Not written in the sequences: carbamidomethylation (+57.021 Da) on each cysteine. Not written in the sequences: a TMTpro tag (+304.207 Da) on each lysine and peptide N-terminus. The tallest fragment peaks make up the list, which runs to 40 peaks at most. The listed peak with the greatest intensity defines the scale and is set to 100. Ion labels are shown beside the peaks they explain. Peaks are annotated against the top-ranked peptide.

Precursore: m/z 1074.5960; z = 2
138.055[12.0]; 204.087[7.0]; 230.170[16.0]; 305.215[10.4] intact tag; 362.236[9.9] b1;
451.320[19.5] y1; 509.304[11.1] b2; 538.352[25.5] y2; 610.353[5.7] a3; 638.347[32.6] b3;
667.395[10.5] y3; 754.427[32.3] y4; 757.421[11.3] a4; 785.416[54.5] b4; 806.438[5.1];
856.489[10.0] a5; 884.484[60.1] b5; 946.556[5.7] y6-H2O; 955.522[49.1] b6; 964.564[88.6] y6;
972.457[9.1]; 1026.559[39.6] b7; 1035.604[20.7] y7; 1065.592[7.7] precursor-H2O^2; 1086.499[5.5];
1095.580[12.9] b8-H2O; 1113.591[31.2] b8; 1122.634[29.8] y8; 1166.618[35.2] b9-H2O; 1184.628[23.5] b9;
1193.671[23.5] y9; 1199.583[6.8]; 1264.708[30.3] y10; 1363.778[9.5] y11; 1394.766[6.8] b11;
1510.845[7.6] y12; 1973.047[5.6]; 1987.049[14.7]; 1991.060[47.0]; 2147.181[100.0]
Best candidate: GFEFVAASAPISESK (prob. 99%)
Modified residues: only the fixed ones; Theoretical neutral mass: 2147.1760 Da; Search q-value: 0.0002; Protein: Protein SON (Son, F1MAQ7); Protein's organism: Rattus norvegicus

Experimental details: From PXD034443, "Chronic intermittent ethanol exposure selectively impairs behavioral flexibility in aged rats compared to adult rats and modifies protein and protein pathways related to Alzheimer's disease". Derived from Rattus norvegicus. The protein sample was treated with trypsin for digestion. Instrument of acquisition: Q Exactive HF.